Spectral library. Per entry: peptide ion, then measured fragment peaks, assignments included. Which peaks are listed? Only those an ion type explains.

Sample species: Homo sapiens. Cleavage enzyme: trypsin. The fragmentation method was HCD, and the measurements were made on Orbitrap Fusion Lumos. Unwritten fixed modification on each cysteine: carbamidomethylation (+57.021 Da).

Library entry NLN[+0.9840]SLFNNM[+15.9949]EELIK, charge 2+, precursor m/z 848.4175
[200.140, 100] = a2 / [1153.569, 44] = y9 / [1006.498, 42] = y8 / [228.136, 30] = b2 / [1468.715, 29] = y12
[147.113, 25] = y1 / [1266.654, 24] = y10 / [1404.717, 23] = y12-64 / [1089.569, 19] = y9-64 / [892.451, 16] = y7
[942.500, 14] = y8-64 / [1353.689, 12] = y11 / [298.141, 11] = internal LN[+0.9840]S-18 / [373.284, 11] = y3 / [260.198, 10] = y2
[1202.656, 9] = y10-64 / [130.087, 8] = y1-17 / [430.198, 7] = b4 / [502.327, 7] = y4 / [778.408, 7] = y6
[413.169, 7] = b4-17 / [631.375, 7] = y5 / [316.153, 6] = internal LN[+0.9840]S / [129.103, 6] = y1-18 / [120.081, 6] = immonium F
[326.137, 5] = b3-17 / [463.222, 5] = internal N[+0.9840]SLF / [791.405, 5] = y13^2+
Assignment confidence: almost certain